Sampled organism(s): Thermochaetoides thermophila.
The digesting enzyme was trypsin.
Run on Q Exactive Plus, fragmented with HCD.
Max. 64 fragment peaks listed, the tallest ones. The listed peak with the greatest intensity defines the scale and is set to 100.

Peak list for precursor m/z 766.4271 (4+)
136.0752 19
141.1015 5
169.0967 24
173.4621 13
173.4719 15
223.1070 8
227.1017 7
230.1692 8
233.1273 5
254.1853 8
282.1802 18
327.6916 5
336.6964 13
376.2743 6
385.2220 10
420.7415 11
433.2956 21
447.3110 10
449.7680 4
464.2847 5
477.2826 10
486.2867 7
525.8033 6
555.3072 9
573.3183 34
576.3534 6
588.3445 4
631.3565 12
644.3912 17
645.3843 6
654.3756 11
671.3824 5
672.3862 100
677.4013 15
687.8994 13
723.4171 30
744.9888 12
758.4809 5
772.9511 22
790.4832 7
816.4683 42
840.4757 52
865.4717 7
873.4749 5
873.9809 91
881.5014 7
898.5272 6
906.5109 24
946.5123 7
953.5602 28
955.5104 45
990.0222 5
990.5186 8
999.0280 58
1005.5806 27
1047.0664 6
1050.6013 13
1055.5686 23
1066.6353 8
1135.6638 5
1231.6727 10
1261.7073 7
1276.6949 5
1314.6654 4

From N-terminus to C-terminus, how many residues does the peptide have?
25 amino acid residues.

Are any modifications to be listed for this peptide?
Yes, this peptide has a TMT 6/10/11-plex tag on the N-terminus, deamidation on N12 and a TMT 6/10/11-plex tag on K25.

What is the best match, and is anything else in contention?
{"(+229.16)-AANSVPAILSYN(+0.98)SVALSYLPRPDGK(+229.16)": "very strong"}

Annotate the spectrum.
Y immonium	136.0752
int. PA-CO	141.1015
int. PA	169.0967
cleaved tag	230.1692
int. PAI	282.1802
y1	376.2743
y2	433.2956
y6 2+	449.7680
b3	486.2867
b4-H2O	555.3072
b4	573.3183
y9 2+	631.3565
a5	644.3912
b5-H2O	654.3756
b5	672.3862
y10 2+	687.8994
y11 2+	723.4171
y12 2+	772.9511
y13 2+	816.4683
b7	840.4757
y14-NH3 2+	865.4717
y14 2+	873.9809
y6-NH3	881.5014
y6	898.5272
y15-H2O 2+	946.5123
b8	953.5602
y15 2+	955.5104
y16-H2O 2+	990.0222
y16-NH3 2+	990.5186
y16 2+	999.0280
y17-NH3 2+	1047.0664
y17 2+	1055.5686
b9	1066.6353
b10-H2O	1135.6638
y9	1261.7073

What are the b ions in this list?
b3, b4, b5, b7, b8 and b9.

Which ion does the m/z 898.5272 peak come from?
m/z 898.5272 is y6: the last 6 residues (PRPDGK), charge 1+.

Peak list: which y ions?
y1, y2, y6, y9, y10, y11, y12, y13, y14, y15, y16 and y17.